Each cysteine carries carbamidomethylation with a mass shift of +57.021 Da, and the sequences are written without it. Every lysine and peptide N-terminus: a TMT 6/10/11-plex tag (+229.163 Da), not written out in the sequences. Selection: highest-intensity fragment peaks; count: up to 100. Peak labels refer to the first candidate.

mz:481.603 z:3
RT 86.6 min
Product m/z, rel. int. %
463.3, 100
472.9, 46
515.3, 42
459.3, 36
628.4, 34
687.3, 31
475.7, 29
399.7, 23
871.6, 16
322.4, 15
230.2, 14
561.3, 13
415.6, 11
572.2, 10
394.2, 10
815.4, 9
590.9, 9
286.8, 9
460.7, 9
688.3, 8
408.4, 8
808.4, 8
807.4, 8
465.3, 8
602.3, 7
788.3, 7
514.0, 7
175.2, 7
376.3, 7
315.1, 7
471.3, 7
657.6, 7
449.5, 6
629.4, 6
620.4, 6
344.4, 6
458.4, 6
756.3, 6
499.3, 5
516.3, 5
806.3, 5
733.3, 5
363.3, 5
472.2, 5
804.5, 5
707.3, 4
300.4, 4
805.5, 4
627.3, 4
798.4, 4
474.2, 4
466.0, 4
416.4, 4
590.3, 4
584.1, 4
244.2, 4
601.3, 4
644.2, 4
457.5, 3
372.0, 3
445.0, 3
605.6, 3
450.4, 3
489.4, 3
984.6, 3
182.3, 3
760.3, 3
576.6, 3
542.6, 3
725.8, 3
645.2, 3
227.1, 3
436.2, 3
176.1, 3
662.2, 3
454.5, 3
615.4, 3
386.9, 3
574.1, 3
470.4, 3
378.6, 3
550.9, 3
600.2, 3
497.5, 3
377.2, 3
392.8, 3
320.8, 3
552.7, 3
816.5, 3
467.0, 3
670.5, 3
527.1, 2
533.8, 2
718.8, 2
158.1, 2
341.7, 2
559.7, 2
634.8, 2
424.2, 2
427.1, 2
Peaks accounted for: 175.2 y_1+, 230.2 y_3++ or y_5+++, 286.8 y_4++, 322.4 y_2+, 408.4 y_6++, 458.4 b_2+, 459.3 y_3+, 475.7 parent-H2O+++, 515.3 b_3+, 516.3 b_3+ 13C, 561.3 b_8++, 572.2 y_4+, 628.4 b_4+, 629.4 b_4+ 13C, 687.3 y_5+, 688.3 y_5+ 13C, 815.4 y_6+, 816.5 y_6+ 13C, 871.6 b_6+, 984.6 b_7+
Likeliest peptide: EVGIQDIHFR
Conf.: 0.99
Runners-up: nothing close
Molecular formula: C62[13C]4H104N17[15N]O18 | Calculated mass: 1441.7881 Da | Matched intensity: 38% | Bonds covered: 8 of 9 | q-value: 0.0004 | Protein: Elongator complex protein 3 (PAPYR_5093, A0ABQ8UII1) | Position in protein: 379-388 | Observed mass: 1441.787 Da

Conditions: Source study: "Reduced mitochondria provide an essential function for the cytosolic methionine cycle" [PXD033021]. Sample species: Paratrimastix pyriformis. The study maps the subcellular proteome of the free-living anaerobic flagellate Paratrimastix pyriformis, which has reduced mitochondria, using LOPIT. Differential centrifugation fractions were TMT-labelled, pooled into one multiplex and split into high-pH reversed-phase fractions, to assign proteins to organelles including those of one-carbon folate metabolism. Sample conditions: material: cells; tmt channels: differential centrifugation subcellular fractions (LOPIT). For digestion, trypsin was used. MS instrument: Orbitrap Fusion | fragmentation: CID. Expect fragment mass errors of up to 0.5 m/z.